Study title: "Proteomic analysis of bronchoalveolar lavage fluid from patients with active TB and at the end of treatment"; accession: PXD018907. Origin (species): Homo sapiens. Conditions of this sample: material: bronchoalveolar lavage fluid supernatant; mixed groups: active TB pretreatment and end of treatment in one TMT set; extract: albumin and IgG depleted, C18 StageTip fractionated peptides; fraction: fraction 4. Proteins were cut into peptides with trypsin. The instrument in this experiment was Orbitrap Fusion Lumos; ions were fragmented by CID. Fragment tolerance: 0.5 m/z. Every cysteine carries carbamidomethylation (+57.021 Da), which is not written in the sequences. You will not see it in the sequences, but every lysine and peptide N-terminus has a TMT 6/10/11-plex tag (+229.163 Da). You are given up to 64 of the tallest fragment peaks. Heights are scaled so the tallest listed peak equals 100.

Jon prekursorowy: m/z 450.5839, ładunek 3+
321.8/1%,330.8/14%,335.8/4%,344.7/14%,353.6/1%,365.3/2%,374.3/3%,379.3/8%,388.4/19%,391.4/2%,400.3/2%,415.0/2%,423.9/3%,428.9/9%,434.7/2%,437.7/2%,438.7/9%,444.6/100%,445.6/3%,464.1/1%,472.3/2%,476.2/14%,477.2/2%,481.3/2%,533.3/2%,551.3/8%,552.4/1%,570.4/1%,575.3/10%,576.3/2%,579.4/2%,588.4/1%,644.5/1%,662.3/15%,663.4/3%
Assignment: AYSHSVSLTR (prob. 99%)
Modified residues: only the fixed ones
Chemical formula: C56[13C]4H97N16[15N]O18
Calculated monoisotopic mass: 1348.7302 Da
Bond coverage: 4 of 9
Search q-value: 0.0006
Source protein: IgGFc-binding protein (FCGBP, Q9Y6R7)
Location: 535-544
Species: Homo sapiens
Assigned peaks: 444.6 is precursor-H2O+++; 388.4 is b_5++; 662.3 is y_6; 344.7 is b_4++ or y_9-H2O+++; 476.2 is y_4; 575.3 is y_5; 428.9 is b_6-H2O++; 379.3 is b_5-H2O++; 551.3 is b_3; 663.4 is y_6 isotope; 477.2 is y_4 isotope; 437.7 is b_6++; 472.3 is b_7-H2O++; 576.3 is y_5 isotope; 552.4 is b_3 isotope